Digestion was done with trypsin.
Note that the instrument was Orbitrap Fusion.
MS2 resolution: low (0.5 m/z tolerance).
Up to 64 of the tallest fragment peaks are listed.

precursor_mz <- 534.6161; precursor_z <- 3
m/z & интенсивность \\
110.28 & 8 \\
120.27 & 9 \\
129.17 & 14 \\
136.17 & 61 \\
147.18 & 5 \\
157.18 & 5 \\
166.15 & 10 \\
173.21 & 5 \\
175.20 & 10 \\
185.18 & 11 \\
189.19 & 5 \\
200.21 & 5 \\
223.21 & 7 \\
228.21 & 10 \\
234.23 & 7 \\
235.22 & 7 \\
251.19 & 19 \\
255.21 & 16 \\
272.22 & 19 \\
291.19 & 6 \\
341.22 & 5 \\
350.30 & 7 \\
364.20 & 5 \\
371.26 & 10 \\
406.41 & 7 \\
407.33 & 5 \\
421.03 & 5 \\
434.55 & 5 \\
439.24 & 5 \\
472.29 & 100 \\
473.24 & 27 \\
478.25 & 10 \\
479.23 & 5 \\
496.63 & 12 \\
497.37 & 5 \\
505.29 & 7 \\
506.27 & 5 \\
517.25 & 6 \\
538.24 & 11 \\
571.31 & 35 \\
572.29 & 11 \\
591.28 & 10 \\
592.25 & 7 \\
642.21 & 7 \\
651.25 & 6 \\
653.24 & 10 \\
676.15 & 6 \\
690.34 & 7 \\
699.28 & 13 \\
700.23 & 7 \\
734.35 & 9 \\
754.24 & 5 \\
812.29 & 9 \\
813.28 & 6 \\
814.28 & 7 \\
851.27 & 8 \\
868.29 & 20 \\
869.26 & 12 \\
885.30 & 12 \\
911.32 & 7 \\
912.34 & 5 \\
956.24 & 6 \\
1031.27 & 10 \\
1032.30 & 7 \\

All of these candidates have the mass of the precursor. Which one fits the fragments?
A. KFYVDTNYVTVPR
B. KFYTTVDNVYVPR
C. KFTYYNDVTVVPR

Answer: A
The matched b and y ions number 14 for A, 5 for B and 8 for C.

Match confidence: firm, 99%
Marked peaks:
m/z 120.27: imm(F)
m/z 136.17: imm(Y)
m/z 175.20: y(1)
m/z 255.21: y(2)-NH3
m/z 272.22: y(2)
m/z 371.26: y(3)
m/z 439.24: b(3)
m/z 472.29: y(4)
m/z 473.24: y(4) M+1
m/z 538.24: b(4)
m/z 571.31: y(5)
m/z 572.29: y(5) M+1
m/z 653.24: b(5)
m/z 734.35: y(6)
m/z 754.24: b(6)
m/z 868.29: b(7)
m/z 869.26: b(7) M+1
m/z 1031.27: b(8)
m/z 1032.30: b(8) M+1